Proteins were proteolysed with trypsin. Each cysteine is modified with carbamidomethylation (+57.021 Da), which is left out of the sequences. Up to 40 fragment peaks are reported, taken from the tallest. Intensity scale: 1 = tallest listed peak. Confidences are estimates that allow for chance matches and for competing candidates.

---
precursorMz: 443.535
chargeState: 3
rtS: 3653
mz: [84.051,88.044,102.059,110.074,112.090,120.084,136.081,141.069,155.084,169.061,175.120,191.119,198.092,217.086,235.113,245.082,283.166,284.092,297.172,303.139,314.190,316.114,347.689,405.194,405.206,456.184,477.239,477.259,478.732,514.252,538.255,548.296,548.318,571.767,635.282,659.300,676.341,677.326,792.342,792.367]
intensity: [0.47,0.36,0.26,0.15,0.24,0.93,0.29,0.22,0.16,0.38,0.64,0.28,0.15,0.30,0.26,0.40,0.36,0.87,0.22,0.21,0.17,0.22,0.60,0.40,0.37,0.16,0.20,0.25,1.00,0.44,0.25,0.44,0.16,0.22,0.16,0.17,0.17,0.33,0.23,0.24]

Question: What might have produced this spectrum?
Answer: EGDAFDEAYRR (confident, 99%)

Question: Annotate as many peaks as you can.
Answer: 478.732 is y7++, 120.084 is imm. F, 284.092 is b3-H2O, 175.120 is y1, 347.689 is y5++, 514.252 is y8++, 548.296 is y4-NH3, 405.194 is y6++, 169.061 is b2-H2O, 283.166 is y4++, 677.326 is y5-NH3, 477.259 is y3-NH3, 792.367 is y6-NH3, 571.767 is y9++, 316.114 is internal-DEA, 314.190 is y2-NH3, 676.341 is y5-H2O

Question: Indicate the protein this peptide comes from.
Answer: Small ribosomal subunit protein bS21 (rpsU, P56028, Helicobacter pylori), residues 8 to 18.

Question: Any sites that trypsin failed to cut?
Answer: 1 in total, after R10.

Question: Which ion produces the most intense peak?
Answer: The ion y7++ accounts for m/z 478.732: the last 7 residues (FDEAYRR), charge 2+.

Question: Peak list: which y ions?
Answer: y1, y4, y5, y6, y7, y8 and y9.